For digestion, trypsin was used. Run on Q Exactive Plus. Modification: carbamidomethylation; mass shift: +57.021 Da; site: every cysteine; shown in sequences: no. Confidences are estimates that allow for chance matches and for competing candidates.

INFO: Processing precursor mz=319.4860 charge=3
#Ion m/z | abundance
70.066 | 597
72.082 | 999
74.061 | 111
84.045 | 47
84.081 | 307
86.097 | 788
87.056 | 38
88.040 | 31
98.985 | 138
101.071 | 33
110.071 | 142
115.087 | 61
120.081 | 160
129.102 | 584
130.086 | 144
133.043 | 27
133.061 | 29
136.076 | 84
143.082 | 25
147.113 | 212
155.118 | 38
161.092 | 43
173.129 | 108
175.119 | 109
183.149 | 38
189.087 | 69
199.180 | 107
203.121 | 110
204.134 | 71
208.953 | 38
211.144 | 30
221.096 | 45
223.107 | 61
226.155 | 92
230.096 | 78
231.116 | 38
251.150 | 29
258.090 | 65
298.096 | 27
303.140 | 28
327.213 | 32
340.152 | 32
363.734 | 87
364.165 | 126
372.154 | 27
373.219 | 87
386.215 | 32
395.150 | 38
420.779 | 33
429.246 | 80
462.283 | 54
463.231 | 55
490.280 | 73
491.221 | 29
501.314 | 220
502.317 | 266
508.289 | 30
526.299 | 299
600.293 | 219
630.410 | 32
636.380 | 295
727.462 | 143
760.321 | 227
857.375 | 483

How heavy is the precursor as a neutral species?
The neutral mass is 955.436 Da, from (m/z − 1.00728) × 3.

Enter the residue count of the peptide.
Peptide length = 8 residues.

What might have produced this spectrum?
VPCHVCGK
Conf.: firm, 99%

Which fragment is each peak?
m/z 70.066: imm. P
m/z 72.082: imm. V
m/z 74.061: y1++
m/z 84.081: imm. K-NH3
m/z 110.071: imm. H
m/z 129.102: y1-H2O
m/z 130.086: y1-NH3
m/z 133.043: imm. C(cam)
m/z 147.113: y1
m/z 204.134: y2
m/z 364.165: y3
m/z 372.154: y6-NH3++
m/z 395.150: internal PCH
m/z 463.231: y4
m/z 600.293: y5
m/z 760.321: y6
m/z 857.375: y7

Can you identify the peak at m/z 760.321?
mz=760.321; ion=y6; description=the last 6 residues (CHVCGK), charge 1+

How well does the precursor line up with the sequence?
The error is -0.6 ppm relative to the theoretical m/z of 319.4862.

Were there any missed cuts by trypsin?
No site was missed.